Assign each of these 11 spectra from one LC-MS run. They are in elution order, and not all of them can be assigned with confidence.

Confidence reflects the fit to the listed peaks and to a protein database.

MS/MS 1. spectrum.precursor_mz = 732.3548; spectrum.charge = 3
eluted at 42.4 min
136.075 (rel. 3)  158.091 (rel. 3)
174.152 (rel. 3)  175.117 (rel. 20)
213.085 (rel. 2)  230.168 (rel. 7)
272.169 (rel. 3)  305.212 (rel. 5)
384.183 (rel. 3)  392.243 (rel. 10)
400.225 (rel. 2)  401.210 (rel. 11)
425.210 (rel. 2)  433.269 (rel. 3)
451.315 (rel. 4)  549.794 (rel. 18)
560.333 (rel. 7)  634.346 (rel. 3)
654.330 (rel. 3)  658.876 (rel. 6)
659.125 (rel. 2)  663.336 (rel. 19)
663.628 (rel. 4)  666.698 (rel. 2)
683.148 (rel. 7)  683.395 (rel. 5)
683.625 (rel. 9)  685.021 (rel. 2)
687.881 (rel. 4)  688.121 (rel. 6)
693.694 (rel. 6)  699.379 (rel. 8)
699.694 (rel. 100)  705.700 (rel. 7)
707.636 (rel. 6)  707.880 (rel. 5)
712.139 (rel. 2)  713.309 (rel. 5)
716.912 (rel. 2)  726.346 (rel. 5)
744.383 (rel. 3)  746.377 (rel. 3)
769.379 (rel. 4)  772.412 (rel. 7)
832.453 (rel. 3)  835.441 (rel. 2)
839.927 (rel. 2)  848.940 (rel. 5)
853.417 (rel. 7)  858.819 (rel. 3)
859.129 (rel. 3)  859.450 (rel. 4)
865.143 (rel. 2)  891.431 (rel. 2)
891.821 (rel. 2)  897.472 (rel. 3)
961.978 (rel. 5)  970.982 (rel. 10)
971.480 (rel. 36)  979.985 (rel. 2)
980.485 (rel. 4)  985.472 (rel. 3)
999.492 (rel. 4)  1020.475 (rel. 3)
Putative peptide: (tmtpro)-SPAPDSAS(ph)PTRLTEPER
Assignment confidence: highly likely
Could also be: (tmtpro)-SPAPDS(ph)ASPTRLTEPER (less likely)
From protein: T-box transcription factor TBX2 (TBX2, Q13207)
Species: Homo sapiens
Measured neutral mass: 2194.043 Da
Interpreted peaks (top candidate):
- 158.091: y1-NH3
- 175.117: y1
- 213.085: internal PD
- 305.212: cleaved tag
- 384.183: y3-NH3
- 392.243: b1
- 401.210: y3
- 549.794: y9++
- 560.333: b3
- 663.336: y12-H3PO4++
- 699.694: parent-H3PO4+++
- 726.346: b11++
- 744.383: y6
- 769.379: y14-H3PO4++
- 772.412: b5
- 848.940: b14-H3PO4++
- 853.417: y16-H3PO4++
- 859.450: b6
- 897.472: b15-H3PO4++
- 961.978: b16-H3PO4++
- 999.492: b8-H3PO4

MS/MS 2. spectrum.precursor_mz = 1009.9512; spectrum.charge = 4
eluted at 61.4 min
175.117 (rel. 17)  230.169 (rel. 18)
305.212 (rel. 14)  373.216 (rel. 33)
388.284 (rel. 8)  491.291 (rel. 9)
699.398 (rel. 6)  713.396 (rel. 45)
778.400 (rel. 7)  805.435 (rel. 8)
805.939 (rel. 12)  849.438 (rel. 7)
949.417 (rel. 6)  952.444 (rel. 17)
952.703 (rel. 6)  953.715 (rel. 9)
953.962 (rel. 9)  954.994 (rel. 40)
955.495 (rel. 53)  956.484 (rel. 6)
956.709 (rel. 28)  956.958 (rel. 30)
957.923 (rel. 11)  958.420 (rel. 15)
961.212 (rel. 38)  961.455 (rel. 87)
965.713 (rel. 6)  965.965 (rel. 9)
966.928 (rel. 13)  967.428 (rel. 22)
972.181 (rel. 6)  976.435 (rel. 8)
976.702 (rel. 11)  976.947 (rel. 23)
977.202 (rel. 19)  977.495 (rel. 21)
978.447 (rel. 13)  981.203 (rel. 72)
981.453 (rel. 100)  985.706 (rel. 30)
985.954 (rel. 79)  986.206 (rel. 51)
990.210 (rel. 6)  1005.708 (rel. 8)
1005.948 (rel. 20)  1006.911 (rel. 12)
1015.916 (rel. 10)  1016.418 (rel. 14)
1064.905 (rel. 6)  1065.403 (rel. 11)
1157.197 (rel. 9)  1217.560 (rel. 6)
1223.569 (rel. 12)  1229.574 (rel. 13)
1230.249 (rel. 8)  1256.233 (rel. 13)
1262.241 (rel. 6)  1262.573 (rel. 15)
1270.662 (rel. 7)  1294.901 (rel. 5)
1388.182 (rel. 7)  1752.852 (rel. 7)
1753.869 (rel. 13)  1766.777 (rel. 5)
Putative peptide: (tmtpro)-WSAEASGK(tmtpro)PSPSDPGSGTATMMNSSS(ph)RGSS(ph)PTR
Assignment confidence: less likely
Could also be: (tmtpro)-WSAEASGK(tmtpro)PSPSDPGSGTATMMNSS(ph)SRGSS(ph)PTR (less likely); (tmtpro)-WSAEASGK(tmtpro)PSPSDPGSGTATMMNSSSRGS(ph)S(ph)PTR (less likely); (tmtpro)-WSAEASGK(tmtpro)PSPSDPGSGTATMMNS(ph)SSRGSS(ph)PTR (less likely)
Measured neutral mass: 4035.776 Da
Interpreted peaks (top candidate):
- 175.117: y1
- 305.212: cleaved tag
- 373.216: y3
- 491.291: b1
- 713.396: b8++
- 778.400: b4
- 805.435: b10++
- 805.939: b10++ isotope
- 849.438: b5
- 954.994: b13++
- 955.495: b13++ isotope
- 1015.916: y20-H3PO4++
- 1016.418: y20-H3PO4++ isotope
- 1064.905: y20++
- 1065.403: y20++ isotope

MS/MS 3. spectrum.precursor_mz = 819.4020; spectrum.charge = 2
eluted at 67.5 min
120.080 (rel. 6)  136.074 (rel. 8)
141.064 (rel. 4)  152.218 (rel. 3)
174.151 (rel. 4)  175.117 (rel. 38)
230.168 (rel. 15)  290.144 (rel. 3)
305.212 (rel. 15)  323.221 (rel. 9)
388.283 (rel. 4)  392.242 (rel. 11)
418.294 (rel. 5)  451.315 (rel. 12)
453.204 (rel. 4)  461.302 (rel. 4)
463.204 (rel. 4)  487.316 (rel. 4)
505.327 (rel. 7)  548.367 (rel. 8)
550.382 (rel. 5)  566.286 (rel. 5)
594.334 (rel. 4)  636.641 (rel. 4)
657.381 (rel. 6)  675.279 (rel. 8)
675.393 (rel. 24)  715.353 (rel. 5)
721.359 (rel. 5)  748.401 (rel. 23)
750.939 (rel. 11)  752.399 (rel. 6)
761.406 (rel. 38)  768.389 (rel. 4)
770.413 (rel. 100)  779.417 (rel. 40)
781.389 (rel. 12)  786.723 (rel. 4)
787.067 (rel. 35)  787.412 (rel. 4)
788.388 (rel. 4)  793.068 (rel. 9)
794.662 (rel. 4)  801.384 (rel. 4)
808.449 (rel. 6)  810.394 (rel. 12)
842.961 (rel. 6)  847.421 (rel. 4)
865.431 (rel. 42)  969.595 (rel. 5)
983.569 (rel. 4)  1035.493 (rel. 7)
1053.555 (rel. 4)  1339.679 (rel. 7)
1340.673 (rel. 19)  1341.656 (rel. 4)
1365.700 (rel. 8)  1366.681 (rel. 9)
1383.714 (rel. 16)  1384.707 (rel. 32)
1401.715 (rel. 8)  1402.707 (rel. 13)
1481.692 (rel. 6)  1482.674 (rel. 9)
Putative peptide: (tmtpro)-SITS(ph)PTTLYDR
Assignment confidence: highly likely
From protein: Retinoblastoma-like protein 2 (RBL2, Q08999)
Species: Homo sapiens
Measured neutral mass: 1636.789 Da
Interpreted peaks:
- 136.074: imm(Y)
- 175.117: y1
- 290.144: y2
- 305.212: cleaved tag
- 392.242: b1
- 453.204: y3
- 487.316: b2-H2O
- 505.327: b2
- 566.286: y4
- 675.393: b4-H3PO4
- 768.389: y6
- 770.413: parent-H3PO4++
- 810.394: parent-H2O++
- 847.421: y7-H2O
- 865.431: y7
- 1035.493: y9-H3PO4
- 1365.700: b10-H3PO4

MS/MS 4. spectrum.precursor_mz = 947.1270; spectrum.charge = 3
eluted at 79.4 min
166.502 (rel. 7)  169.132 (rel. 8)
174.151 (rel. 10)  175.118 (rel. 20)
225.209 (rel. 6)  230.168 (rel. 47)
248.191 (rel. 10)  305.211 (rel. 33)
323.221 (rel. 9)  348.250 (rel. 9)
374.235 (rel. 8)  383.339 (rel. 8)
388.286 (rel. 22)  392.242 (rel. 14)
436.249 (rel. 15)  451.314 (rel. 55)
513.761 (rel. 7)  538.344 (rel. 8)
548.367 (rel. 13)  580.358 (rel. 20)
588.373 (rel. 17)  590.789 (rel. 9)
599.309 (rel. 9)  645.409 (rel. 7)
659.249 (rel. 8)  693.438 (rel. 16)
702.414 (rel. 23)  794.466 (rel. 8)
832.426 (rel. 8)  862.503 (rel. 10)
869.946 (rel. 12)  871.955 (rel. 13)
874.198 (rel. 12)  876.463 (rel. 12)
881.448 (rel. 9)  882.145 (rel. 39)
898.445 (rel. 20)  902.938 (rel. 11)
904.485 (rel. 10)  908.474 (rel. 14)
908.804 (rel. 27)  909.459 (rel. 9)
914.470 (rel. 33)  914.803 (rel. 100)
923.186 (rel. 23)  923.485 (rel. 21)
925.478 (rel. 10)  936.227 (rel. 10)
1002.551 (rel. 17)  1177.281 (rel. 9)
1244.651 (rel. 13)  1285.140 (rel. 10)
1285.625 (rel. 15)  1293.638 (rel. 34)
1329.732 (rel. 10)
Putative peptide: (tmtpro)-SLS(ph)QGS(ph)TNATVLDVAQTGGHK(tmtpro)
Assignment confidence: about even
Could also be: (tmtpro)-SLS(ph)QGST(ph)NATVLDVAQTGGHK(tmtpro) (less likely); (tmtpro)-SLSQGS(ph)T(ph)NATVLDVAQTGGHK(tmtpro) (less likely); (tmtpro)-SLS(ph)QGSTNAT(ph)VLDVAQTGGHK(tmtpro) (less likely)
Measured neutral mass: 2838.359 Da
Interpreted peaks (top candidate):
- 305.211: cleaved tag
- 392.242: b1
- 451.314: y1
- 588.373: y2
- 702.414: y4
- 914.470: parent-H3PO4+++
- 914.803: parent-H3PO4+++ isotope
- 1002.551: y7
- 1329.732: y10

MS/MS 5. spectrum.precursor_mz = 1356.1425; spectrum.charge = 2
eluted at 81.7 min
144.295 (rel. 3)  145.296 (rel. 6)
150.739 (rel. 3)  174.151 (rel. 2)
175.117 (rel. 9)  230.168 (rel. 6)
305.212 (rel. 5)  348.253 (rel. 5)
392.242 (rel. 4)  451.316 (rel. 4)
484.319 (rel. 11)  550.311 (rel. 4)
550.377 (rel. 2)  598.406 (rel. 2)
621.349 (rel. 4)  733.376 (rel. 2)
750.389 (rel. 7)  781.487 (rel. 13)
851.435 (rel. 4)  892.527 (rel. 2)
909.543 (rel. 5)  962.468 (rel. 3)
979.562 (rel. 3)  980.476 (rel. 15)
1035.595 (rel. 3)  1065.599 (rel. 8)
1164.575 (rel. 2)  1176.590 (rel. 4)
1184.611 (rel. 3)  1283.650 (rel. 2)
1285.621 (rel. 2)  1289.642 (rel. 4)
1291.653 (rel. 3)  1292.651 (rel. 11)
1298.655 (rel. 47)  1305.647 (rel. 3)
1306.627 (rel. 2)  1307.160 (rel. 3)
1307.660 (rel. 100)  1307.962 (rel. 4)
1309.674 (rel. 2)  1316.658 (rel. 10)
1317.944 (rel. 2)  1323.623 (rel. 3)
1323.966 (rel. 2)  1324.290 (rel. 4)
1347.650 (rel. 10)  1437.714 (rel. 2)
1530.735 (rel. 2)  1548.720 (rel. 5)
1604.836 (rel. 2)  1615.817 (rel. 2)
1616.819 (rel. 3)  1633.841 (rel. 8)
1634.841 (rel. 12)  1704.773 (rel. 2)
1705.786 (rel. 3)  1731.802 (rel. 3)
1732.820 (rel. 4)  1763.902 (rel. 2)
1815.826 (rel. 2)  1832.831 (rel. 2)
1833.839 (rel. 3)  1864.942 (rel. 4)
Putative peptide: (tmtpro)-SGTAETEPVEQDSS(ph)QPSLPLVR
Assignment confidence: about even
Could also be: (tmtpro)-SGTAETEPVEQDS(ph)SQPSLPLVR (about even)
From protein: TP53-binding protein 1 (TP53BP1, Q12888)
Species: Homo sapiens
Measured neutral mass: 2710.270 Da
Interpreted peaks (top candidate):
- 175.117: y1
- 305.212: cleaved tag
- 392.242: b1
- 484.319: y4
- 550.311: b3
- 621.349: b4
- 750.389: b5
- 781.487: y7
- 851.435: b6
- 909.543: y8
- 962.468: b7-H2O
- 980.476: b7
- 1065.599: y10-H3PO4
- 1176.590: b9
- 1305.647: b10
- 1307.160: parent-H3PO4++
- 1437.714: y13-H3PO4
- 1548.720: b12
- 1633.841: y15-H3PO4
- 1634.841: y15-H3PO4 isotope
- 1704.773: b14-H3PO4
- 1705.786: b14-H3PO4 isotope
- 1731.802: y15
- 1832.831: b15-H3PO4
- 1833.839: b15-H3PO4 isotope

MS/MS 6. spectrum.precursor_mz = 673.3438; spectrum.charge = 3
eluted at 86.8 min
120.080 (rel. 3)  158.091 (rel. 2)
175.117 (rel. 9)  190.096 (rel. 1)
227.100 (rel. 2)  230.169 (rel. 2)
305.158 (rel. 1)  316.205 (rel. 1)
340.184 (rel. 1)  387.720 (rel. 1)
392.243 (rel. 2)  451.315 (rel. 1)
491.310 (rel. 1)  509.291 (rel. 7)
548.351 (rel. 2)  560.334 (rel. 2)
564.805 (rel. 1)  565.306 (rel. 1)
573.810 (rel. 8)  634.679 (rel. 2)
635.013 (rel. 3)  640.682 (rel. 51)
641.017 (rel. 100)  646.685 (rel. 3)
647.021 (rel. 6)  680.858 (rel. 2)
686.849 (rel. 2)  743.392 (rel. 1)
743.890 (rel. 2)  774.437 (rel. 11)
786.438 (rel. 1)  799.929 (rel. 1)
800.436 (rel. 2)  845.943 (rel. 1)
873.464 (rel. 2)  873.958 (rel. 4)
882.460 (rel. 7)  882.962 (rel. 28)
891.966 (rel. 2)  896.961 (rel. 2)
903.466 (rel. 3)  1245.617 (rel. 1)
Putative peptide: (tmtpro)-SVS(ph)VDESRPELIFR
Assignment confidence: almost certain
Measured neutral mass: 2017.010 Da
Interpreted peaks:
- 120.080: imm(F)
- 158.091: y1-NH3
- 175.117: y1
- 305.158: y2-NH3
- 340.184: internal PEL
- 392.243: b1
- 491.310: b2
- 509.291: y8++
- 548.351: y4
- 560.334: b3-H3PO4
- 564.805: y9-H2O++
- 565.306: y9-H2O++ isotope
- 573.810: y9++
- 640.682: parent-H3PO4+++
- 641.017: parent-H3PO4+++ isotope
- 680.858: y11++
- 686.849: b10-H3PO4++
- 743.392: b11-H3PO4++
- 743.890: b11-H3PO4++ isotope
- 774.437: y6
- 799.929: b12-H3PO4++
- 800.436: b12-H3PO4++ isotope
- 873.464: b13-H3PO4++
- 873.958: b13-H3PO4++ isotope
- 903.466: b6-H3PO4

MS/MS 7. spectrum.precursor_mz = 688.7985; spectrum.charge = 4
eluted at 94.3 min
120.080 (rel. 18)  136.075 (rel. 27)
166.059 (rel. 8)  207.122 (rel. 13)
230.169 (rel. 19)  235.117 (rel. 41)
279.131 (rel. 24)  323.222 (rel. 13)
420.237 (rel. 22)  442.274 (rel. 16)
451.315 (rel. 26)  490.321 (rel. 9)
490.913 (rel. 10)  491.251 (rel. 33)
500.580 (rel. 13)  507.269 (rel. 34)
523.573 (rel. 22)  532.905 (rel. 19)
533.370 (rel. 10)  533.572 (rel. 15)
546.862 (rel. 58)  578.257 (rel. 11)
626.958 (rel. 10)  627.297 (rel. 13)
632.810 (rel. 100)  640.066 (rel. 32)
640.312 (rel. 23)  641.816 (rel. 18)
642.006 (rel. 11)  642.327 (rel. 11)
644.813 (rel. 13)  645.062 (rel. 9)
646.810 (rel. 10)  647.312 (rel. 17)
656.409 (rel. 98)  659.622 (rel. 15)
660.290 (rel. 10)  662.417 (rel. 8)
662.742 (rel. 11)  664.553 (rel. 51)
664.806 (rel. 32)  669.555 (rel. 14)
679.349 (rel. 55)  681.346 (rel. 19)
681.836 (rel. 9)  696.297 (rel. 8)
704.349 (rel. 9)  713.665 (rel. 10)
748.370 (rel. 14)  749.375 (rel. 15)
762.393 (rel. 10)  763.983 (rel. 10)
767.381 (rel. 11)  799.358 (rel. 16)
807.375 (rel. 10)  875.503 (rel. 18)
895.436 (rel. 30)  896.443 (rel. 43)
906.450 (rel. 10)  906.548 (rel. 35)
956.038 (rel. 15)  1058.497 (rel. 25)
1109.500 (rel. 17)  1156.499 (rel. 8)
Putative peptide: (tmtpro)-DSPYQSRGS(ph)PHYFS(ph)PFRPY
Assignment confidence: highly likely
Could also be: (tmtpro)-DSPYQS(ph)RGSPHYFS(ph)PFRPY (less likely)
Measured neutral mass: 2751.165 Da
Interpreted peaks (top candidate):
- 120.080: imm(F)
- 136.075: imm(Y)
- 279.131: y2
- 420.237: b1
- 507.269: b2
- 532.905: b11+++
- 632.810: b9-H3PO4++
- 646.810: y10-H3PO4++
- 679.349: y5
- 748.370: y6-H3PO4
- 749.375: b4-H2O
- 767.381: b4
- 895.436: b5
- 1058.497: y8-H3PO4

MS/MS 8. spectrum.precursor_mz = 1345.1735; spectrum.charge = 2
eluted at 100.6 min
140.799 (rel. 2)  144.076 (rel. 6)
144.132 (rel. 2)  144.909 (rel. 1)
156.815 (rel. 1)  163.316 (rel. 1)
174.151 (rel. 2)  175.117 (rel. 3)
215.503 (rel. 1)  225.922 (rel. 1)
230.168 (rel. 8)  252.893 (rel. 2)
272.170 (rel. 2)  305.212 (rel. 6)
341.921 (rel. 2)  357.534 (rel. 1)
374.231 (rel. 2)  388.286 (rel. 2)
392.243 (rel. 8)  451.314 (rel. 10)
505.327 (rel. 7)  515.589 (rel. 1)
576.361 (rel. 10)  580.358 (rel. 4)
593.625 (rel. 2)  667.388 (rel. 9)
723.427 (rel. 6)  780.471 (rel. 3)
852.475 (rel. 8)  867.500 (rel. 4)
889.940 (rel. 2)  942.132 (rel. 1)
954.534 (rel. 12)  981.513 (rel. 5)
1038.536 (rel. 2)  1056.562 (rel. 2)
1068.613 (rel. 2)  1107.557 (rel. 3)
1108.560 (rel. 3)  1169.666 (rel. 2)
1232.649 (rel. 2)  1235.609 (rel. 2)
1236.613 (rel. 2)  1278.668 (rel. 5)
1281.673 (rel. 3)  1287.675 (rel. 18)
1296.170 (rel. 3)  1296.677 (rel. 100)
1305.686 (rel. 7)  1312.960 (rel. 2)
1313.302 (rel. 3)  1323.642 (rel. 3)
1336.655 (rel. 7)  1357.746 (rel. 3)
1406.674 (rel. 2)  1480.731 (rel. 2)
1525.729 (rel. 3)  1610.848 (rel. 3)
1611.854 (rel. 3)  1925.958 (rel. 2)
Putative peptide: (tmtpro)-SLAFEEGS(ph)QSTTISSLSEK(tmtpro)
Assignment confidence: about even
Could also be: (tmtpro)-SLAFEEGSQS(ph)TTISSLSEK(tmtpro) (less likely); (tmtpro)-SLAFEEGSQST(ph)TISSLSEK(tmtpro) (less likely); (tmtpro)-SLAFEEGSQSTT(ph)ISSLSEK(tmtpro) (less likely)
From protein: Serine-protein kinase ATM (ATM, Q13315)
Species: Homo sapiens
Measured neutral mass: 2688.332 Da
Interpreted peaks (top candidate):
- 305.212: cleaved tag
- 392.243: b1
- 451.314: y1
- 505.327: b2
- 576.361: b3
- 580.358: y2
- 667.388: y3
- 723.427: b4
- 780.471: y4
- 852.475: b5
- 867.500: y5
- 954.534: y6
- 981.513: b6
- 1038.536: b7
- 1107.557: b8-H3PO4
- 1108.560: b8-H3PO4 isotope
- 1235.609: b9-H3PO4
- 1236.613: b9-H3PO4 isotope
- 1296.170: parent-H3PO4++
- 1336.655: parent-NH3++
- 1610.848: y13-H3PO4
- 1611.854: y13-H3PO4 isotope

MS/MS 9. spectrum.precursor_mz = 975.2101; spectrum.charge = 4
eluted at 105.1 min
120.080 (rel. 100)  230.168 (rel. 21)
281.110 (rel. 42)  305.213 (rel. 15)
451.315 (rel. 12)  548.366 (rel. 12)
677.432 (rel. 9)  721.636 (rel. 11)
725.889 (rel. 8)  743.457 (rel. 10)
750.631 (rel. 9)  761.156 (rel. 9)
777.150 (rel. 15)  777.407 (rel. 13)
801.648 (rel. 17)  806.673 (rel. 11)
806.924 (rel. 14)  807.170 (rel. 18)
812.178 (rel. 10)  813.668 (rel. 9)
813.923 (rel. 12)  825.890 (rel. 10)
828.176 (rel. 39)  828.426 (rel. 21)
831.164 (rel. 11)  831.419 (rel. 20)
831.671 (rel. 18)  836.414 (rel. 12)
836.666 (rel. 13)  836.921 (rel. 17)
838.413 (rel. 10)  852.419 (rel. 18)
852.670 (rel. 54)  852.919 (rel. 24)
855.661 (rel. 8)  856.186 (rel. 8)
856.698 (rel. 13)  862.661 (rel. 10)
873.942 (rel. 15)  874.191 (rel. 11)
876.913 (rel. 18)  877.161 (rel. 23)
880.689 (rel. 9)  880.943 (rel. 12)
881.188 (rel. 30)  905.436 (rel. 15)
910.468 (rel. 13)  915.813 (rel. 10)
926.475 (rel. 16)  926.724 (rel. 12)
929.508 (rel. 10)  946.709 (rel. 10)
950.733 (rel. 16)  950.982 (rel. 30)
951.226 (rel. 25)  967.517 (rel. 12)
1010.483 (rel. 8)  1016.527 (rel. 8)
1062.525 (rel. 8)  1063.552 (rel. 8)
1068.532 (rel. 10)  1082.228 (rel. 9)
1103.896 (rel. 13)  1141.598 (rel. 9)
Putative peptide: (tmtpro)-K(tmtpro)TAHNSEADLEESFNEHELEPS(ph)S(ph)PK(tmtpro)
Assignment confidence: less likely
Could also be: (tmtpro)-K(tmtpro)TAHNSEADLEES(ph)FNEHELEPSS(ph)PK(tmtpro) (less likely)
Measured neutral mass: 3896.811 Da
Interpreted peaks (top candidate):
- 120.080: imm(F)
- 305.213: cleaved tag
- 451.315: y1
- 548.366: y2
- 950.733: parent-H3PO4++++
- 950.982: parent-H3PO4++++ isotope
- 951.226: parent-H3PO4++++ 2nd isotope
- 967.517: b12++
- 1010.483: y6-H3PO4
- 1141.598: b15++

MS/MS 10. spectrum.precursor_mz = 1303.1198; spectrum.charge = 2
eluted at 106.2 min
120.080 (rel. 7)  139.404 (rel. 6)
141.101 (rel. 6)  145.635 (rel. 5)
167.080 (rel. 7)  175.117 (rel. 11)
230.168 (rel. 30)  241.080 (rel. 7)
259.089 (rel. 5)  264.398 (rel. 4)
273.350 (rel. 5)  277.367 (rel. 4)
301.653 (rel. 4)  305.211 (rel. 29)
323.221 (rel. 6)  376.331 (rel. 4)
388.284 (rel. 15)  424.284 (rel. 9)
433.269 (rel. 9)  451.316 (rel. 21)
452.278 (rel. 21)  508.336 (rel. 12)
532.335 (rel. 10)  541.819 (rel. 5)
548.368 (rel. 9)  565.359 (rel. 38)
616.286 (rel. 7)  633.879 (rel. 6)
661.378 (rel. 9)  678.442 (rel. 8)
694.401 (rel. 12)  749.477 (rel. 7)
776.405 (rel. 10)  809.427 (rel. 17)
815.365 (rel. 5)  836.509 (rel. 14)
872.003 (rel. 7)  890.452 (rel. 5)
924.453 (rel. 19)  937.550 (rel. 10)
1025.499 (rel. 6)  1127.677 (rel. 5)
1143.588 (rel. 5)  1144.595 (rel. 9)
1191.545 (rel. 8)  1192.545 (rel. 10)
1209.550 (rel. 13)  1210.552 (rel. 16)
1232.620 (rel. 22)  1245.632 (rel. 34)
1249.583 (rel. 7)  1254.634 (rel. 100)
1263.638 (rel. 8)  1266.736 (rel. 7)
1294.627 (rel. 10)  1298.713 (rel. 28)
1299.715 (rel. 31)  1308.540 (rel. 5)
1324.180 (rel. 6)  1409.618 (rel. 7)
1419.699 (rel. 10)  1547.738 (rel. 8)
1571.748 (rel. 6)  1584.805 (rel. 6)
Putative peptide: (tmtpro)-FLEDDTS(ph)DPTYTSALGGK(tmtpro)
Assignment confidence: highly likely
Measured neutral mass: 2604.225 Da
Interpreted peaks:
- 120.080: imm(F)
- 305.211: cleaved tag
- 424.284: a1
- 451.316: y1
- 452.278: b1
- 508.336: y2
- 565.359: b2
- 678.442: y4
- 694.401: b3
- 749.477: y5
- 809.427: b4
- 836.509: y6
- 924.453: b5
- 937.550: y7
- 1025.499: b6
- 1209.550: b8-H3PO4
- 1210.552: b8-H3PO4 isotope
- 1298.713: y10
- 1299.715: y10 isotope

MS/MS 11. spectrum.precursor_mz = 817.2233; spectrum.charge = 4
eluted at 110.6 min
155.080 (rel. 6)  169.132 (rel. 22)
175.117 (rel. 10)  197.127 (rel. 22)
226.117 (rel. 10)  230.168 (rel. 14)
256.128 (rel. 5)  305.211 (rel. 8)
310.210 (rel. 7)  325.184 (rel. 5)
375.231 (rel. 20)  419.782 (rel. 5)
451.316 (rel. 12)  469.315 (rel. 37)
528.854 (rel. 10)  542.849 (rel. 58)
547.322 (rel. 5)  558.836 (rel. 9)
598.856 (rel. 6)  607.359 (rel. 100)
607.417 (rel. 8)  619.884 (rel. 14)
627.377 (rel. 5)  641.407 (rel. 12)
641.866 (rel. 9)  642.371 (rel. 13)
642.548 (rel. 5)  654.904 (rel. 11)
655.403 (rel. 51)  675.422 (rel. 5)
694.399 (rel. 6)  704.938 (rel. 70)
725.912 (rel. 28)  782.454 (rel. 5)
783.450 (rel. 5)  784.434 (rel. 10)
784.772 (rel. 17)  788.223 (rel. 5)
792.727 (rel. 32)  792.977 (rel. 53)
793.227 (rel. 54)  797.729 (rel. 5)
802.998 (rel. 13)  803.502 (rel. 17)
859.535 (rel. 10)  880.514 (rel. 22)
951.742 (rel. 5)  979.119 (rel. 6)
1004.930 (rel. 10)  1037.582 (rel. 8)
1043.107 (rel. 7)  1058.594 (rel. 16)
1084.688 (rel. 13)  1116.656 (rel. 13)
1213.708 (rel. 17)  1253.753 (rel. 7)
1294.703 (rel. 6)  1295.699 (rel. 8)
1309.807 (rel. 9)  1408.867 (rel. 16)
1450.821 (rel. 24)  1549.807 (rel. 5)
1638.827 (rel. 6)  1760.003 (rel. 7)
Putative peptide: (tmtpro)-K(tmtpro)TVFPGAVPVLPAS(ph)PPPK(tmtpro)DSLR
Assignment confidence: almost certain
From protein: Epidermal growth factor receptor substrate 15-like 1 (EPS15L1, Q9UBC2)
Species: Homo sapiens
Measured neutral mass: 3264.864 Da
Interpreted peaks:
- 155.080: internal PG
- 169.132: internal VP-CO
- 175.117: y1
- 197.127: internal VP
- 226.117: internal PGA
- 305.211: cleaved tag
- 310.210: internal PVL
- 325.184: internal PGAV
- 375.231: y3
- 419.782: b2++
- 469.315: b3++
- 542.849: b4++
- 558.836: y7++
- 607.359: y8++
- 619.884: b6++
- 641.866: y9-H3PO4++
- 642.371: y9-H3PO4++ isotope
- 655.403: b7++
- 704.938: b8++
- 725.912: y11-H3PO4++
- 782.454: y12-H3PO4++
- 792.727: parent-H3PO4++++
- 792.977: parent-H3PO4++++ isotope
- 793.227: parent-H3PO4++++ 2nd isotope
- 802.998: b10++
- 803.502: b10++ isotope
- 859.535: b11++
- 880.514: y14-H3PO4++
- 1084.688: b4
- 1116.656: y7
- 1213.708: y8
- 1309.807: b7
- 1408.867: b8
- 1450.821: y11-H3PO4

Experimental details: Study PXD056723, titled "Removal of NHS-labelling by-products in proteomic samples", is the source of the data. The study covers Homo sapiens and Bos taurus. Sample conditions: strain: Expi293; material: cell line tryptic peptides; treatment: pooled quench conditions; extract: phosphopeptide enriched (Zr IMAC); pooled channels: Tris, hydroxylamine, methylamine quench. The digest was prepared with trypsin. Mass spectrometer Orbitrap Ascend, fragmentation HCD.